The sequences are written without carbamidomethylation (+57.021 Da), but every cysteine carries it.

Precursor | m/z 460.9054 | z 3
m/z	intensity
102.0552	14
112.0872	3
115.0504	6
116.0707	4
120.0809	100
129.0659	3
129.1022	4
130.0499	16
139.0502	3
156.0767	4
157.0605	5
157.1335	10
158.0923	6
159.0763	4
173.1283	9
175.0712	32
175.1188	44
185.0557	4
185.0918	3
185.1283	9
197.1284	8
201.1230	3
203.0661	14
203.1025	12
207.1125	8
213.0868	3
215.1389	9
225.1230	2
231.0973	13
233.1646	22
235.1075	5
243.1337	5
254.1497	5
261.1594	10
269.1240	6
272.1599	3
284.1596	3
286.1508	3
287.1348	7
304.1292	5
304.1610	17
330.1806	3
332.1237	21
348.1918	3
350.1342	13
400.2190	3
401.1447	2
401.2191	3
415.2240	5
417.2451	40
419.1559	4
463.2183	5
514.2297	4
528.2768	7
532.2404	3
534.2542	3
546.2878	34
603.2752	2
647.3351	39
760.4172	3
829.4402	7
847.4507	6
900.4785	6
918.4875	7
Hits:
#1 DSFLASLTEIER (almost certain, 99%)
Calculated mass: 1379.6933 Da
Error: +0.8 ppm
Backbone bonds with an ion: 10 of 11
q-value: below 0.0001
From protein: Stringent starvation protein A (sspA, B6ELJ0)
Order taken from the database: D1-S2
Assignments:
  175.1188 y1
  304.1610 y2
  417.2451 y3
  546.2878 y4
  647.3351 y5
  760.4172 y6
  847.4507 y7
  918.4875 y8
  203.0661 b2
  350.1342 b3
  463.2183 b4
  534.2542 b5
  158.0923 y1-NH3
  286.1508 y2-H2O
  287.1348 y2-NH3
  400.2190 y3-NH3
  528.2768 y4-H2O
  829.4402 y7-H2O
  415.2240 y7-H2O++
  900.4785 y8-H2O
  185.0557 b2-H2O
  332.1237 b3-H2O
  603.2752 b6-H2O
  175.0712 a2
  157.1335 internal LA-CO
  159.0763 internal AS
  173.1283 internal SL-CO
  185.1283 internal LA
  197.1284 internal LT-H2O
  201.1230 internal SL
  203.1025 internal TE-CO
  207.1125 internal SF-CO
  213.0868 internal TE-H2O
  215.1389 internal LT
  225.1230 internal EI-H2O
  231.0973 internal TE
  233.1646 internal FL-CO
  235.1075 internal SF
  243.1337 internal EI
  254.1497 internal LAS-H2O
  261.1594 internal FL
  272.1599 internal LAS
  330.1806 internal SFL-H2O
  348.1918 internal SFL
  102.0552 Imm-E
  112.0872 Imm-R-NH3
  120.0809 Imm-F

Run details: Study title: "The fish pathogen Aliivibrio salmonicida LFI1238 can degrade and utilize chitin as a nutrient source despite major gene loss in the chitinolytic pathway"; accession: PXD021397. The sample is from Aliivibrio salmonicida LFI1238. Conditions of this sample: strain: LFI1238; medium: minimal medium with 1% beta-chitin as sole carbon source; time: mid-exponential phase. The proteins had been digested by trypsin. MS/MS on Q Exactive, fragmentation by HCD.